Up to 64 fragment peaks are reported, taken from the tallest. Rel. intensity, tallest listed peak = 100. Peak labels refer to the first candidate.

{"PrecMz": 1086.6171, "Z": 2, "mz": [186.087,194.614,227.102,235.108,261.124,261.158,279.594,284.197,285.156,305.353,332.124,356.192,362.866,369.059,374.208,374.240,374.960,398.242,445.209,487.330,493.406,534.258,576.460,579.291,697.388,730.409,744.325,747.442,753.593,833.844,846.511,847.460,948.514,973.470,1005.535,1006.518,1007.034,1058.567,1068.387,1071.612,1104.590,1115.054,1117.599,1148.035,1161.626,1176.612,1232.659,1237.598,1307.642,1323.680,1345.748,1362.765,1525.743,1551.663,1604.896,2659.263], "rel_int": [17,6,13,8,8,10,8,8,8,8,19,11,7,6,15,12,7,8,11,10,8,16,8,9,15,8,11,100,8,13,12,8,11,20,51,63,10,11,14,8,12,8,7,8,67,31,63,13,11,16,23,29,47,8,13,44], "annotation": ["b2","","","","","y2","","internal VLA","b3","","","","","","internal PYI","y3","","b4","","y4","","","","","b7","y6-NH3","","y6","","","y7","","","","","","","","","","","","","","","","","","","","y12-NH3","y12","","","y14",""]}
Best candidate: GQVLAVEISTSQIVPYILNK
Estimated probability: 99%
Other candidates: none
Modifications: none; Mass error: -0.2 ppm; Backbone bonds with an ion: 11 of 19; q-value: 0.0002; Taxon: Saccharomyces cerevisiae; Observed mass: 2171.220 Da; Stretches of unproven order: G1-Q2, A5-V6, S9-I13, P15-Y16, N19-K20

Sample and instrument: Material from Saccharomyces cerevisiae was analysed. Conditions of this sample: material: affinity pull-down eluate. Cleavage enzyme: trypsin. The mass spectrometer was Orbitrap Fusion Lumos. These are deconvoluted peaks, so an ion of higher charge, the precursor included, can appear at its 1+ m/z.